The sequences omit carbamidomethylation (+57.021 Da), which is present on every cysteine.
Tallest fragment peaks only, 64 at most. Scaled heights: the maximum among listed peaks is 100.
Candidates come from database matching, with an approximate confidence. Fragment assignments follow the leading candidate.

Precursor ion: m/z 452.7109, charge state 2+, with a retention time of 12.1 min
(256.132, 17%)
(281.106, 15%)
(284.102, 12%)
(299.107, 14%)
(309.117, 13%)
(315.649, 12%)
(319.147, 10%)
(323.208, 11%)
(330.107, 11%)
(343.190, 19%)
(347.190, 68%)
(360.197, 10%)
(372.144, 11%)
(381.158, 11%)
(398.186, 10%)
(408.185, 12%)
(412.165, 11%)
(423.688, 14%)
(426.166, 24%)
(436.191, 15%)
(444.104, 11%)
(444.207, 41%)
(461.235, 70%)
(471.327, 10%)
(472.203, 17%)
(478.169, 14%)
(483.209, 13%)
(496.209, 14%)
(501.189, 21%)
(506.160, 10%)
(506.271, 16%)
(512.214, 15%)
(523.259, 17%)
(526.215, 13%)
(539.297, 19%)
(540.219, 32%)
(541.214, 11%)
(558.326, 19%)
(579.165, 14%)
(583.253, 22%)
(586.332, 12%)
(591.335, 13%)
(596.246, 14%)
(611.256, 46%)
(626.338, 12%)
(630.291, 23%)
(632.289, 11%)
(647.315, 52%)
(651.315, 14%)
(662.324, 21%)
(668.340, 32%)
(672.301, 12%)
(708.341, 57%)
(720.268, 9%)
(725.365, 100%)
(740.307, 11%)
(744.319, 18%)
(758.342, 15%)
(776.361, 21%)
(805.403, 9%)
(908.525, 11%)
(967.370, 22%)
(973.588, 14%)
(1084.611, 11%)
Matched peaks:
- 315.649: y5-17^2
- 347.190: y3
- 444.207: precursor-17^2
- 461.235: y4
- 540.219: b4-18
- 541.214: b4-17
- 611.256: b5-18
- 630.291: y5-17
- 647.315: y5
- 740.307: b6-18
- 758.342: y6-18
- 776.361: y6
Best candidate: QEWNAEK
How sure: 0.98
PTMs: none
Share of listed intensity explained: 31%
Bond coverage: 4 of 6
Residues whose order the peaks leave open: A5-K7

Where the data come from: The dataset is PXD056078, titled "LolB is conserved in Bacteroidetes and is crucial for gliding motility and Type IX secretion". Taxon: Flavobacterium johnsoniae. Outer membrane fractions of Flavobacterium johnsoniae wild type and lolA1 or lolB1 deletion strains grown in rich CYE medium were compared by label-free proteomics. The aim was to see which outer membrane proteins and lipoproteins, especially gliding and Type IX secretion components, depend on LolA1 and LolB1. Peptides were generated by digestion with trypsin. These spectra were measured on timsTOF Pro.